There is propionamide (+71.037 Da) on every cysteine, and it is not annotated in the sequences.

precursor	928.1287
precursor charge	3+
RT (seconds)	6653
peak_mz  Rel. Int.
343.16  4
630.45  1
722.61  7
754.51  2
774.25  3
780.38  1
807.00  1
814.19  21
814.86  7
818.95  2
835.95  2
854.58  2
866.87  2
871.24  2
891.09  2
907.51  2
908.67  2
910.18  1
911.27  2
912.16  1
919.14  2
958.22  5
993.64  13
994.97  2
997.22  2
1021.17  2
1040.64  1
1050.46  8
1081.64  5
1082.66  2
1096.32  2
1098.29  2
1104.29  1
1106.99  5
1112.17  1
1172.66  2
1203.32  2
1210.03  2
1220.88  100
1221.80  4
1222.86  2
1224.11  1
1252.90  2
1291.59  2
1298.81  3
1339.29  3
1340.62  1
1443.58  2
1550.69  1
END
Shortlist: {"GEGVPMLIAVEQDPSGNTHDIGLAYAK": "fairly high"}
Explained intensity: 68%; Source protein: Ketol-acid reductoisomerase (NADP(+)) (ilvC, A0A4P9C686); Protein positions: 144-170; Neutral mass: 2781.364 Da; Order taken from the database: G1-E2, G3-V4, P5-M6, A9-E11, Q12-D13, P14-K27
Assigned peaks: y23²⁺ 1220.88; y23³⁺ 814.19; y19²⁺ 993.64; y20²⁺ 1050.46; y14²⁺ 722.61; y21²⁺ 1106.99; b4 343.16; b13 1339.29; y25²⁺ 1298.81; b11 1096.32; y14 1443.58

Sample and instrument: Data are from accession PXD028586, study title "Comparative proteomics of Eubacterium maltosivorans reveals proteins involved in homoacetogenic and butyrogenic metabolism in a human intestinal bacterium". The sample material stems from Eubacterium maltosivorans. Experimental condition: material: cells; time: late exponential phase. Digested with trypsin. Spectra from LTQ Orbitrap, fragmentation method CID. Low-resolution MS/MS; allow 0.5 m/z on fragment masses.